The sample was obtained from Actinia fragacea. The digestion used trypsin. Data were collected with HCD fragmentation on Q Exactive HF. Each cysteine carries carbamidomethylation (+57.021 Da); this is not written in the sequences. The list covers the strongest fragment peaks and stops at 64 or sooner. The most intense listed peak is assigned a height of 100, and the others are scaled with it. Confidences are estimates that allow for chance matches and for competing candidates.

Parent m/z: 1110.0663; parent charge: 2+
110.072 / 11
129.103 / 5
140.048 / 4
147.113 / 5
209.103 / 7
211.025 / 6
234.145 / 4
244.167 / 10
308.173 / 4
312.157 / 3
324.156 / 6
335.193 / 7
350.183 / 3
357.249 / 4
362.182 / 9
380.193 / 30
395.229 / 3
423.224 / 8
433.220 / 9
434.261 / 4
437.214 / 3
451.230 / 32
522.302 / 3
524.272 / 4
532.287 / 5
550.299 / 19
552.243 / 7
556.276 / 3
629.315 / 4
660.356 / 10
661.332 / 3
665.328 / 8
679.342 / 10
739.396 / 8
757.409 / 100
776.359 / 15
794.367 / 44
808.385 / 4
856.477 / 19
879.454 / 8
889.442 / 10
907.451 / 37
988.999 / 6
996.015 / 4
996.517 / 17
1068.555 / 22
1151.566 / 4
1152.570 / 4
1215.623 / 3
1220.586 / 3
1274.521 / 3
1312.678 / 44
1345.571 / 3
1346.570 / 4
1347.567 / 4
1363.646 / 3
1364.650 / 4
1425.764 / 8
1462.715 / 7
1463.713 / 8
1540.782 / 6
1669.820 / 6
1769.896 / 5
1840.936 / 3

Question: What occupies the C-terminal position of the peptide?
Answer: Lysine, K.

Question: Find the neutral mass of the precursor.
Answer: By the relation M = (m/z − 1.00728) × 2, M is 2218.118 Da.

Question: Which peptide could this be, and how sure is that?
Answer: ELHAVEDIPFPDVPPEVTSK 99%

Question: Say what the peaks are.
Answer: {"y1": 147.113, "y2": 234.145, "y3": 335.193, "y4": 434.261, "y6": 660.356, "y7": 757.409, "y8": 856.477, "y10": 1068.555, "y11": 1215.623, "y12": 1312.678, "y13": 1425.764, "y14": 1540.782, "y15": 1669.820, "y18++": 988.999, "b3": 380.193, "b4": 451.230, "b5": 550.299, "b6": 679.342, "b7": 794.367, "b8": 907.451, "b10": 1151.566, "b12": 1363.646, "b13": 1462.715, "y1-H2O": 129.103, "y7-H2O": 739.396, "b3-H2O": 362.182, "b4-H2O": 433.220, "b5-H2O": 532.287, "b6-H2O": 661.332, "b7-H2O": 776.359, "b8-H2O": 889.442, "a5": 522.302, "a8": 879.454, "int. HA": 209.103, "int. HAV": 308.173, "int. PDV": 312.157, "int. PPE": 324.156, "int. VPPE": 423.224, "int. HAVE": 437.214, "int. PPEVT": 524.272, "int. PFPDV": 556.276, "imm(H)": 110.072, "b10 M+1": 1152.570, "b12 M+1": 1364.650, "b13 M+1": 1463.713}